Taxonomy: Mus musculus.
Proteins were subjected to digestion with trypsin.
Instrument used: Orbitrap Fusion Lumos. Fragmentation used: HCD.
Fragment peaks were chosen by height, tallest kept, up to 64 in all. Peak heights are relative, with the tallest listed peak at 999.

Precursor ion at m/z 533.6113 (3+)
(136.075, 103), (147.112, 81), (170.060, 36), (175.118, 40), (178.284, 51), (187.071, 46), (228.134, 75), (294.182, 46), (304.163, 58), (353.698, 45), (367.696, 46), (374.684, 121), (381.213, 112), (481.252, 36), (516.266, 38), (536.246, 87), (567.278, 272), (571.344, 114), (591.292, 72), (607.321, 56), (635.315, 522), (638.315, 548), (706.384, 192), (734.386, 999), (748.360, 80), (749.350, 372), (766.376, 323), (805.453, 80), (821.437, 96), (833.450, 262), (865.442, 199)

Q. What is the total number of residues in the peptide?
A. Number of residues: 14.

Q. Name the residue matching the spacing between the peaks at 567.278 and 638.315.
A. The observed gap, 71.037, agrees with the residue mass of alanine (A), 71.037.

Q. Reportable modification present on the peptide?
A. No modifications to list.

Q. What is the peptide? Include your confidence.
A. YRDTVVVQAGESFK - 0.99

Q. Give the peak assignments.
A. y1+ (147.112) | y2+ (294.182) | y3+ (381.213) | y5+ (567.278) | y6+ (638.315) | y7+ (766.376) | y8+ (865.442) | b4+ (536.246) | b5+ (635.315) | b6+ (734.386) | b6++ (367.696) | b7+ (833.450) | y7-H2O+ (748.360) | y7-NH3+ (749.350) | y7-H2O++ (374.684) | a5+ (607.321) | a6+ (706.384) | a7+ (805.453) | internal GE (187.071) | internal VQ (228.134) | Y immonium (136.075)